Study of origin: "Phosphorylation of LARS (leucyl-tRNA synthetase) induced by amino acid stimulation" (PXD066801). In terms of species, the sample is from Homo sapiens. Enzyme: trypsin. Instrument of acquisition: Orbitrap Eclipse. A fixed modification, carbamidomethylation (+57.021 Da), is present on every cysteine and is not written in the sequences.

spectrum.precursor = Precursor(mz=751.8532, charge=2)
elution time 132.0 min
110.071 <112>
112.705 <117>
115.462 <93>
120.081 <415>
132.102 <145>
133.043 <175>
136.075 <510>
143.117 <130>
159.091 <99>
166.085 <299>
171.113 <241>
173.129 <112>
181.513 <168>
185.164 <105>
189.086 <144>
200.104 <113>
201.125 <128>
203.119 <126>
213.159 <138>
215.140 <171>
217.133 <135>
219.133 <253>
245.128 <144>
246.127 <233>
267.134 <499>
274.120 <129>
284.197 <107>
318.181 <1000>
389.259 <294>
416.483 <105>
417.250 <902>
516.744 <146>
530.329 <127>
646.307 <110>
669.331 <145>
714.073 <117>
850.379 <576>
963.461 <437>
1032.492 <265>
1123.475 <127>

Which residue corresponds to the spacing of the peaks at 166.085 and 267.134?
The peaks are 101.049 apart, matching threonine (T) with residue mass 101.048.

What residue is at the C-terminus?
That is phenylalanine (F).

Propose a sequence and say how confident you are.
- FPFSENQICLTF (99%)

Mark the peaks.
y(1) = 166.085 | y(2) = 267.134 | b(2) = 245.128 | b(7) = 850.379 | b(8) = 963.461 | b(9) = 1123.475 | a(2) = 217.133 | immonium F = 120.081 | immonium C(cam) = 133.043

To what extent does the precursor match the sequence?
Theoretical m/z = 751.8529, thus error = +0.5 ppm.

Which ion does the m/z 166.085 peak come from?
mz=166.085; ion=y(1); description=the last residue (F), charge 1+

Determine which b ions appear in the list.
b2, b7, b8 and b9.

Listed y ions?
y1 and y2.